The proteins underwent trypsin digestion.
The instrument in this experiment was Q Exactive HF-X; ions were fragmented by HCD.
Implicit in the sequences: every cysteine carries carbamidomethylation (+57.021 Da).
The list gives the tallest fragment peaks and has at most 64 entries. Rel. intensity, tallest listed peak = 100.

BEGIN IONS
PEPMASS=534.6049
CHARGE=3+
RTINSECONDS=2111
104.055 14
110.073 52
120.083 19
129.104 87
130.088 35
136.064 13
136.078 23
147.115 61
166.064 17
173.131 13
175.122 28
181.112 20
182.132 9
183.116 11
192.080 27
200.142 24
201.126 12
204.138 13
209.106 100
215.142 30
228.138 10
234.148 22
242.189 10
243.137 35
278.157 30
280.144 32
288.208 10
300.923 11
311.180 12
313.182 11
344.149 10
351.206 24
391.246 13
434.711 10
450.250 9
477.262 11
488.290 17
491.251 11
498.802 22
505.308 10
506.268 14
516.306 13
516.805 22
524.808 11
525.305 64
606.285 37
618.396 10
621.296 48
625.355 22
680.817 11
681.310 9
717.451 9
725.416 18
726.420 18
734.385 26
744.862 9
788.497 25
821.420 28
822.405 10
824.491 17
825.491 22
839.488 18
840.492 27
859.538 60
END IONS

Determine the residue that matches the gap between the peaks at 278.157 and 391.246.
The separation is 113.089, consistent with leucine or isoleucine (L/I) at residue mass 113.084.

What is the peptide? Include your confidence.
LKHQNCSIDDIMK
Confidence in the match: 0.99
Alternatives: none in contention

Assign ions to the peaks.
y1 147.115, y2 278.157, y3 391.246, y4 506.268, y5 621.296, y6 734.385, y7 821.420, y11 2+ 680.817, y12 2+ 744.862, b2 242.189, b5 2+ 311.180, b7 2+ 434.711, b8 2+ 491.251, b10 2+ 606.285, y1-H2O 129.104, y1-NH3 130.088, int. IDD 344.149, Imm-M 104.055, Imm-H 110.073

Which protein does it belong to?
DNA topoisomerase 4 subunit A (parC, A0A1D2L5Y2, Brochothrix thermosphacta), residues 197 to 209.